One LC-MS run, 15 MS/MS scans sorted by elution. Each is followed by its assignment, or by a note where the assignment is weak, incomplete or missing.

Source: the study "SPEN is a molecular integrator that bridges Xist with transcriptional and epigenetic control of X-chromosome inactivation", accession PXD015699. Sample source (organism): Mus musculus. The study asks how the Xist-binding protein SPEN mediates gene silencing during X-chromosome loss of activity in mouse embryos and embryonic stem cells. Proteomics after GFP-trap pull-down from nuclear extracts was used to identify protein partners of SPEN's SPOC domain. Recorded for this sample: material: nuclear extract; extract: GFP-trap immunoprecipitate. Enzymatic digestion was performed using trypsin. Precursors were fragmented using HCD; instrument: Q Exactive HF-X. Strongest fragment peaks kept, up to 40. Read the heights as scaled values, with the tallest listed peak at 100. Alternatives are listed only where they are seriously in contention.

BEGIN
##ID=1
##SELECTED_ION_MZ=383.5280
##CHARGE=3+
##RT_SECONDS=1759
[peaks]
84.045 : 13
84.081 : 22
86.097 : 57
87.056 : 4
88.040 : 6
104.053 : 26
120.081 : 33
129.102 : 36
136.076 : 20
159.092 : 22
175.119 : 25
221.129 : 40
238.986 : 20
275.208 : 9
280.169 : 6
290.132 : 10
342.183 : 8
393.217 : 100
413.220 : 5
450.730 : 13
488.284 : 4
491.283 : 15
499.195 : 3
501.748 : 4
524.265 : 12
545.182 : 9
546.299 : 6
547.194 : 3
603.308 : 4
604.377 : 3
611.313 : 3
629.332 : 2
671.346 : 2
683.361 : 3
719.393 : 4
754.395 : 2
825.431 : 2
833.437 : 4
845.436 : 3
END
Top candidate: TFDPERVER (fairly high, 90%)
Share of listed intensity explained: 45% | Protein's organism: Mus musculus
Peak assignments:
ion	m/z
imm(E-H2O)	84.045
imm(D)	88.040
imm(F)	120.081
y1	175.119
a2	221.129
y4 2+	280.169
y6 2+	393.217
y7 2+	450.730
y8 2+	524.265
PERVE internal	611.313
y5-NH3	671.346
Probable second peptide in the scan: VLIAAHGNSLR [z=3] - y5 546.299, y6 683.361, y7 754.395, y8 825.431

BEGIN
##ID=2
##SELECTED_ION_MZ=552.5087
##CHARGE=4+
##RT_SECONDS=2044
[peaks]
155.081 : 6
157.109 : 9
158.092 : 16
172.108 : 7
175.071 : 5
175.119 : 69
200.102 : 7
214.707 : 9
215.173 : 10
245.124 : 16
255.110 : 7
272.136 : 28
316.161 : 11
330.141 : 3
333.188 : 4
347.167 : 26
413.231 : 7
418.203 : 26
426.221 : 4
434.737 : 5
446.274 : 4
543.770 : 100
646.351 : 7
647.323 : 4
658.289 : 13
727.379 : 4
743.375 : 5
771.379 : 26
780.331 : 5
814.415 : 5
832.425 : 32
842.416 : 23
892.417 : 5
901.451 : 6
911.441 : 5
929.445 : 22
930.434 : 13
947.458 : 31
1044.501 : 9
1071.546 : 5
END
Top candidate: no reliable match
Some peaks fit a peptide that may have been co-isolated: RDWEAIASR [z=2] - y1 175.119, b2 272.136, y3 333.188, y4 446.274, y6 646.351, b6 771.379, b7 842.416, b8 929.445, y8 947.458

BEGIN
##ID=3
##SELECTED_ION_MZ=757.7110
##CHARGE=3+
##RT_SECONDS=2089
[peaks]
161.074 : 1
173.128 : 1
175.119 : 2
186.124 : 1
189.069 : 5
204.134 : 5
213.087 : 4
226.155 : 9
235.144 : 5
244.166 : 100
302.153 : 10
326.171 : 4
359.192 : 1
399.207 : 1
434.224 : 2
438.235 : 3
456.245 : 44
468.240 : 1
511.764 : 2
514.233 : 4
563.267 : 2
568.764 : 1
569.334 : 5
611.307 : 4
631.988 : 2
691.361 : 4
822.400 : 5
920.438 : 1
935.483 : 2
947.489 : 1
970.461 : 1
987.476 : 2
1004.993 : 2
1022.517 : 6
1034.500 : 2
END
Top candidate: unknown

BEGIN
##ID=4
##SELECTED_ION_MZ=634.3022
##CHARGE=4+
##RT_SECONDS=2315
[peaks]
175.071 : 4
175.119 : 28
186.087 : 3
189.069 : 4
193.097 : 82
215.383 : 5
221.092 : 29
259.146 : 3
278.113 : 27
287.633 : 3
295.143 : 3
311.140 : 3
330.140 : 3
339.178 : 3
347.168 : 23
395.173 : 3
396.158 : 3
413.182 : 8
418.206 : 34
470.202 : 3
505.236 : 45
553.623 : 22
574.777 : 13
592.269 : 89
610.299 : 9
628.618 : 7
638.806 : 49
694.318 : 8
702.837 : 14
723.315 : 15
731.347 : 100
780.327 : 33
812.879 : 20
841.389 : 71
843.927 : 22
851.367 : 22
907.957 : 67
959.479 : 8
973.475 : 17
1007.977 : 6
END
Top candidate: no reliable match

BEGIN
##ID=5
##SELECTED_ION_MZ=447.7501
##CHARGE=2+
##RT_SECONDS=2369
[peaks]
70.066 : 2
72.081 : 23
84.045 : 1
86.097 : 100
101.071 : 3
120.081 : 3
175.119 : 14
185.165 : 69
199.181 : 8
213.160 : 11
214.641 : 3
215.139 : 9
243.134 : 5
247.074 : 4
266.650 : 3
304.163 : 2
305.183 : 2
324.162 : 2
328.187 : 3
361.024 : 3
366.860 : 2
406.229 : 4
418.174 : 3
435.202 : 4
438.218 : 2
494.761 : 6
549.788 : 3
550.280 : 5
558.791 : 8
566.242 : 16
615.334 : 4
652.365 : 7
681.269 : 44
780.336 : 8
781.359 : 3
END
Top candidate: IEFVTGTK (very low, 25%)
Peak assignments:
ion	m/z
imm(V)	72.081
imm(E-H2O)	84.045
imm(L/I)	86.097
imm(F)	120.081
a2	215.139
b2	243.134
y3	305.183
y4	406.229
y6	652.365
Probable second peptide in the scan: LVDMMER [z=2] - y1 175.119, b2 213.160, y2 304.163, b3 328.187, y3 435.202, y4 566.242, y5 681.269, y6 780.336

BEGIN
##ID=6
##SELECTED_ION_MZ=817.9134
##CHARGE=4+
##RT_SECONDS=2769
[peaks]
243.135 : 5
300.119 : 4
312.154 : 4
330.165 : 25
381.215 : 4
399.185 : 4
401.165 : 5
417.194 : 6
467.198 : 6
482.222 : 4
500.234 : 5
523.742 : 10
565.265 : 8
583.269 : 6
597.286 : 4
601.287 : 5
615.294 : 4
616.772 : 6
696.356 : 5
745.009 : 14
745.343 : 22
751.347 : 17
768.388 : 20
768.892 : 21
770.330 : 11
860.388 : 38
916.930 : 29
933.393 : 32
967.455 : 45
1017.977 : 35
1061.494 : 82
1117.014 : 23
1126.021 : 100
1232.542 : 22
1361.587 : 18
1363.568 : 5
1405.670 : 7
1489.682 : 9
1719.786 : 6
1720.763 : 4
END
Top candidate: unassigned

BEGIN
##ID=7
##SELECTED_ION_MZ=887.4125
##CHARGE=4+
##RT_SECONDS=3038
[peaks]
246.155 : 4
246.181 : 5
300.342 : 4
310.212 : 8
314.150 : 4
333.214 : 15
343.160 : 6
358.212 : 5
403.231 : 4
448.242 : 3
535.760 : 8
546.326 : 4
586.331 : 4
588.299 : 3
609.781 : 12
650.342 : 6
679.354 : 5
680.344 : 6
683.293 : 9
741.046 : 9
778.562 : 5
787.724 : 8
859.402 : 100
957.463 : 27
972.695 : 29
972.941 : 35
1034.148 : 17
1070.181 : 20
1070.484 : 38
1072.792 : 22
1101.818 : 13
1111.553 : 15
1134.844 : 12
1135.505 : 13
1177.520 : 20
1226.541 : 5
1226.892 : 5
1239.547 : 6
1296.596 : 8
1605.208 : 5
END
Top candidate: no peptide assigned

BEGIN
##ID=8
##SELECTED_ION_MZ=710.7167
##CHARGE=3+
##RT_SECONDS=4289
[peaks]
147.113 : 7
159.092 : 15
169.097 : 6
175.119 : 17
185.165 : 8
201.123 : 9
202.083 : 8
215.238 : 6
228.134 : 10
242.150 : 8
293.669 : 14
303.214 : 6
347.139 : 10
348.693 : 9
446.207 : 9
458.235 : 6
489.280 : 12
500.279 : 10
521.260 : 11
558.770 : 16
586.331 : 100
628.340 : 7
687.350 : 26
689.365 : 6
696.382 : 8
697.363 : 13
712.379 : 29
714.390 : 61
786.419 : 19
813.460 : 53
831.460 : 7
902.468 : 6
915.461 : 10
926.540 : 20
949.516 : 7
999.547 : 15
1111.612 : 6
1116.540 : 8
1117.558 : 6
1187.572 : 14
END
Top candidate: LCLNATKALTMLAEAPEGRK (low, 55%)
Peak assignments:
ion	m/z
y1	147.113
y5 2+	293.669
y2	303.214
y4	489.280
y5	586.331

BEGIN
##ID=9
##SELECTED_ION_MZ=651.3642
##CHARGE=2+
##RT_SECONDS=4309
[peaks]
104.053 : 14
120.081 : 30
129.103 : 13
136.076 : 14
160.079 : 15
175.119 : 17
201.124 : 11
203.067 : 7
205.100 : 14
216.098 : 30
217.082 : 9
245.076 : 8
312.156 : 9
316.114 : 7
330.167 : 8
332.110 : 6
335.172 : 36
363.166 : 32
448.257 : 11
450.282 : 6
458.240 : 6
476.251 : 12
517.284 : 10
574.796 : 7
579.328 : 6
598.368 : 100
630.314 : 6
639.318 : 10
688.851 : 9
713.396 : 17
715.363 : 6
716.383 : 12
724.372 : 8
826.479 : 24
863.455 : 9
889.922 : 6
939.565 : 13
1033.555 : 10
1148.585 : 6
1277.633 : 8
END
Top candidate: none found

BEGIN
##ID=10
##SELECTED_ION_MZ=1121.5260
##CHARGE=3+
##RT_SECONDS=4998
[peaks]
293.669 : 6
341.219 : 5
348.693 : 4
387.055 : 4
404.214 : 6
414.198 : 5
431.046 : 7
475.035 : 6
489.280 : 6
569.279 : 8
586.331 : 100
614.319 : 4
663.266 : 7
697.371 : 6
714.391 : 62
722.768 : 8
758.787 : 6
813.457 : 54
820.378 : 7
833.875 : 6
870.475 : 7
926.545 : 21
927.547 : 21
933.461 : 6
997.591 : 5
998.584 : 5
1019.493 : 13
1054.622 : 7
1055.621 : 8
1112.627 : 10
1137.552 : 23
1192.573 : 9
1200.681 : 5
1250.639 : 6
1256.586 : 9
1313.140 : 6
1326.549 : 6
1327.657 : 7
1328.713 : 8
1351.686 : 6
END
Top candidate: no peptide assigned

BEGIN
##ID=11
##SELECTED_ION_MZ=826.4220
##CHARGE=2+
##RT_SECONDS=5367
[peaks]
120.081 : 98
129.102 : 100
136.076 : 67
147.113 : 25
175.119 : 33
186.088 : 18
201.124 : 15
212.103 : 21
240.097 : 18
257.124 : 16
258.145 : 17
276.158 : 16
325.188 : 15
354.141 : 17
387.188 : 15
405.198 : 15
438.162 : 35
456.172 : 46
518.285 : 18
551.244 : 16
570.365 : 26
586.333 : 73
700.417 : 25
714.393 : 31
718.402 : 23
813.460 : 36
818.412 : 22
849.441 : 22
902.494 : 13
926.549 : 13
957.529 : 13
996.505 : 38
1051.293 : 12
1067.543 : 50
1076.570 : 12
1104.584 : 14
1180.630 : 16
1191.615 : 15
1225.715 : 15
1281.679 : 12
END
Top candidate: no confident match

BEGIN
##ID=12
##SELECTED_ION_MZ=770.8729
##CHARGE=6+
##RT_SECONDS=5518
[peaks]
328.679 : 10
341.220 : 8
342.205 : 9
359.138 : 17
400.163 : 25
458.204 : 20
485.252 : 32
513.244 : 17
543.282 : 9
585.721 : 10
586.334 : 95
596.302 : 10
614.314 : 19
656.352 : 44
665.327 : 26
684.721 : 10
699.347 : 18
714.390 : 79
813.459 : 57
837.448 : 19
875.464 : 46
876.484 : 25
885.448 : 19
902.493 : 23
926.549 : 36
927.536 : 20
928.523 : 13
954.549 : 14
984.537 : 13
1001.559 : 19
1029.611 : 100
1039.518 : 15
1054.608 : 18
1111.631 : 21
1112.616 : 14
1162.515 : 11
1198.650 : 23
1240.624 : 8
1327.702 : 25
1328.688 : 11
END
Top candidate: none found

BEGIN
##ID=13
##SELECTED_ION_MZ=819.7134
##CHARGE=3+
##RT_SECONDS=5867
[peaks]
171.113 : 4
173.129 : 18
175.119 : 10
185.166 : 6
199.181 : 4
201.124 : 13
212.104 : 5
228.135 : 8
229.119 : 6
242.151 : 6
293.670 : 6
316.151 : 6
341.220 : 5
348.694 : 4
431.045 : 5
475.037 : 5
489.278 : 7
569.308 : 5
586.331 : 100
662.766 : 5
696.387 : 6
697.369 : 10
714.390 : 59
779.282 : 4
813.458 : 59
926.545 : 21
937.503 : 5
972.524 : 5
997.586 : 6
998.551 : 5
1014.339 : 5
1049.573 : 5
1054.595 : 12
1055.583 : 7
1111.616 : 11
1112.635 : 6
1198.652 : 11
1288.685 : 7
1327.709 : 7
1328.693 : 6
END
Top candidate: unidentified

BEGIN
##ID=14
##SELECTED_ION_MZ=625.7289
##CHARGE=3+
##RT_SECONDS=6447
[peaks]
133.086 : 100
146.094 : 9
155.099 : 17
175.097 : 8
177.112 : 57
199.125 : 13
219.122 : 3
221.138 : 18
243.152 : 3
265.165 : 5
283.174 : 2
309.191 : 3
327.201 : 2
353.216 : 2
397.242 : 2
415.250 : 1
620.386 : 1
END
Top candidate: unknown

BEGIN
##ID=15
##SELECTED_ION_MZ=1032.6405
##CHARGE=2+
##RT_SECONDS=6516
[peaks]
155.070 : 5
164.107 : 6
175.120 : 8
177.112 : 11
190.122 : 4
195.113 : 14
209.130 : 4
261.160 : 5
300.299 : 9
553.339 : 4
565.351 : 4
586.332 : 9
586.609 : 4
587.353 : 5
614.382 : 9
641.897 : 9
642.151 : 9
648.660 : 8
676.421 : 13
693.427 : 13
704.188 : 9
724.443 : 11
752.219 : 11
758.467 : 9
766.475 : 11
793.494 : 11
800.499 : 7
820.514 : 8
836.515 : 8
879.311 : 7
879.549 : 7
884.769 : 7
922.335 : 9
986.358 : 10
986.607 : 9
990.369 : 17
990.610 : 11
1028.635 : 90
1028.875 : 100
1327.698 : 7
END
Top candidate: no reliable match